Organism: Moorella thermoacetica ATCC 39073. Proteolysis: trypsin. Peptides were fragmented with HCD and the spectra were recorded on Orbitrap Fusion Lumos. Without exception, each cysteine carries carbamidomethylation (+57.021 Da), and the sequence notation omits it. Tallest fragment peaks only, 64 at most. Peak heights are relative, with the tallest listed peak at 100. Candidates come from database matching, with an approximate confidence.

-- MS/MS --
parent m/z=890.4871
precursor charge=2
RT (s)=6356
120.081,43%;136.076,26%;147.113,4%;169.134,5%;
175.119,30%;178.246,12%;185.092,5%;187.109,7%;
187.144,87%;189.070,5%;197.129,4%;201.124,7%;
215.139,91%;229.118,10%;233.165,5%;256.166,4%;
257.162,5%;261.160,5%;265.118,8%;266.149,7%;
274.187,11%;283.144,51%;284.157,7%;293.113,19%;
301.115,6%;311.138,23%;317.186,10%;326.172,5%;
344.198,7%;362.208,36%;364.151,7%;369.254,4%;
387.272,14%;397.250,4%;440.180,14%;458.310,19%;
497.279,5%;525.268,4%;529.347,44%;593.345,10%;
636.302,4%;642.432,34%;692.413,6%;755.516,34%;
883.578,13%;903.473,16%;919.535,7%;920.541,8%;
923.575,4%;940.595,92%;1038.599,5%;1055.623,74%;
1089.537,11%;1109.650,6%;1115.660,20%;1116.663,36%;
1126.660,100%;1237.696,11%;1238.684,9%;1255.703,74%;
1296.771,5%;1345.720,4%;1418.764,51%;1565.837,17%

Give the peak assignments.
  175.119 y1 +R
  274.187 y2 +V
  387.272 y3 +L
  458.310 y4 +A
  529.347 y5 +A
  642.432 y6 +I
  755.516 y7 +L
  883.578 y8 +Q
  940.595 y9 +G
  1055.623 y10 +D
  1126.660 y11 +A
  1255.703 y12 +E
  1418.764 y13 +Y
  1565.837 y14 +F
  215.139 b2 +TL
  362.208 b3 +F
  525.268 b4 +Y
  257.162 y2-17
  923.575 y9-17
  1038.599 y10-17
  1237.696 y12-18
  1238.684 y12-17
  197.129 b2-18
  344.198 b3-18
  636.302 b5-18
  187.144 a2
  497.279 a4
  233.165 int. LF-28
  256.166 int. IAA
  261.160 int. LF
  265.118 int. YE-28
  283.144 int. FY-28
  293.113 int. YE
  301.115 int. DGQ
  311.138 int. FY
  364.151 int. YEA
  440.180 int. FYE
  120.081 imm. F
  136.076 imm. Y

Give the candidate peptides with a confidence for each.
TLFYEADGQLIAALVR
How sure: 0.99

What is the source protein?
Proline--tRNA ligase (proS, Q2RJN1), residues 280 to 295 (shared; other genes: 1).